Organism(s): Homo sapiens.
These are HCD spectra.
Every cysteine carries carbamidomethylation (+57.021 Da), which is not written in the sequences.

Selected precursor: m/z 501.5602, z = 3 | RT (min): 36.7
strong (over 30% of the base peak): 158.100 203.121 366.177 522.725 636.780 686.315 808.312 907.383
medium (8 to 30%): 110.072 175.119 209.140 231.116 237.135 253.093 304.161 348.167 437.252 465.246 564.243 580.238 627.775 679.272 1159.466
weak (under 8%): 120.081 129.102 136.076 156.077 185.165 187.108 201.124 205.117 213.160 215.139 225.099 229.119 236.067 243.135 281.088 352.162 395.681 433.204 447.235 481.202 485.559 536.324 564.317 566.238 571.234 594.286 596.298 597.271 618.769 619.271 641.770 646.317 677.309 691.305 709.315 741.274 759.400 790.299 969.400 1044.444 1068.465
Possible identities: {"MVLDHVEDMEER": "high"}
Modifications: none; Formula: C61H99N17O23S2; Monoisotopic mass: 1501.6541 Da; Mass error: +3.1 ppm; Matched intensity: 82%; Backbone bonds with an ion: 11 of 11; Source protein: DNA excision repair protein ERCC-6-like (ERCC6L, Q2NKX8); Location: 1102-1113; Protein's organism: Homo sapiens; Measured neutral mass: 1501.659 Da; Order not shown by the fragments: none
Identified fragments: 110.072 is immonium H; 175.119 is y1; 185.165 is internal VL-CO; 201.124 is internal LD-CO; 203.121 is a2; 209.140 is internal HV-CO; 213.160 is internal VL; 225.099 is internal DH-CO; 229.119 is internal LD; 231.116 is b2; 237.135 is internal HV; 253.093 is internal DH; 304.161 is y2; 352.162 is internal DHV; 366.177 is internal LDH; 433.204 is y3; 465.246 is internal VLDH; 481.202 is internal DHVE; 522.725 is y8 2+; 564.243 is y4; 571.234 is y9-H2O 2+; 580.238 is y9 2+; 627.775 is y10-H2O 2+; 636.780 is y10 2+; 677.309 is y11-H2O 2+; 679.272 is y5; 686.315 is y11 2+; 790.299 is y6-H2O; 808.312 is y6; 907.383 is y7; 1044.444 is y8; 1159.466 is y9